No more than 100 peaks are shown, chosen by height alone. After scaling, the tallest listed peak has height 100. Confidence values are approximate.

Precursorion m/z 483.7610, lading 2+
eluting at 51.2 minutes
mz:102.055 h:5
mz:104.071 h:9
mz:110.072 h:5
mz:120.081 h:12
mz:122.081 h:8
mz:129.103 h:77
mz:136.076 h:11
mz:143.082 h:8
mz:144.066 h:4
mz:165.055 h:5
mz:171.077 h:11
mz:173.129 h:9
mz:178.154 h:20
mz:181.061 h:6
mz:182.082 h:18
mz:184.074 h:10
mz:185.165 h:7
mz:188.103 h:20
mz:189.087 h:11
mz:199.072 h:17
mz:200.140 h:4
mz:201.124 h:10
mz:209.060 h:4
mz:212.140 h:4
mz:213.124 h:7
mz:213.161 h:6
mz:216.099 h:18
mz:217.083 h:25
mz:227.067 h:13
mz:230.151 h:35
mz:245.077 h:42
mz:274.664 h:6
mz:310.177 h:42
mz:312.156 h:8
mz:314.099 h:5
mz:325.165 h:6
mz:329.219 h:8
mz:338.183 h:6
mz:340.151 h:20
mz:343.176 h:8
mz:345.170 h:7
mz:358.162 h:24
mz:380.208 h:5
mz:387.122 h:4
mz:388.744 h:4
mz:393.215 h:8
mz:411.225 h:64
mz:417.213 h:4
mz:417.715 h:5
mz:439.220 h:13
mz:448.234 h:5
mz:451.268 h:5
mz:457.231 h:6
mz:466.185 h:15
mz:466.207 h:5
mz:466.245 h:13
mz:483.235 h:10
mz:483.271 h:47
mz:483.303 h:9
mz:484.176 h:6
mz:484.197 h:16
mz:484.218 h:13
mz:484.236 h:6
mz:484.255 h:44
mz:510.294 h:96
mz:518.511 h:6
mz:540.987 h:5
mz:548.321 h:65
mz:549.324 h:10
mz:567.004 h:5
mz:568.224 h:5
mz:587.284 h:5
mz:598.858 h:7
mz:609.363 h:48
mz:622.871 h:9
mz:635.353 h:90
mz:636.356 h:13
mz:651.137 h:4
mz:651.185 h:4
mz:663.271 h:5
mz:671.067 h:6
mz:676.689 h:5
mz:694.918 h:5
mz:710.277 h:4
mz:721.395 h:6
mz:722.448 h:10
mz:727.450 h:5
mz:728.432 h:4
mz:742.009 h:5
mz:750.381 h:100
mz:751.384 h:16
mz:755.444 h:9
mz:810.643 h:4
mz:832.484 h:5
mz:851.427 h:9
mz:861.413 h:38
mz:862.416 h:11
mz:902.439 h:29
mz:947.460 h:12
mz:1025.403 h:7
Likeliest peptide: EDLVVTKY - firm
Modifications: none | Formula: C44H71N9O15 | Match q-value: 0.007 | Protein: Proliferation-associated protein 2G4 (PA2G4, Q9UQ80) | Protein positions: 14-21 | Measured neutral mass: 965.507 Da
Peak annotations: [(102.06, "a1"), (136.08, "immonium Y"), (182.08, "y1"), (217.08, "a2"), (227.07, "b2-H2O"), (245.08, "b2"), (310.18, "y2"), (329.22, "int. VTK"), (340.15, "b3-H2O"), (358.16, "b3"), (393.22, "y3-H2O"), (411.23, "y3"), (439.22, "b4-H2O"), (457.23, "b4"), (510.29, "y4"), (609.36, "y5"), (722.45, "y6")]

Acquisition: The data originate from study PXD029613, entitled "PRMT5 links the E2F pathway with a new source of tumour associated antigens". Organism: Homo sapiens. Immunopeptidomics of HLA class I peptides from HCT116 colon cancer cells treated with the PRMT5 inhibitor T1-44 or DMSO vehicle. The aim is to find retained-intron-derived peptides presented on MHC class I after PRMT5 inhibition. Recorded for this sample: strain: HCT116; material: colon cancer cells. Protease treatment was omitted before the peptides were measured. Data acquired on Orbitrap Fusion Lumos.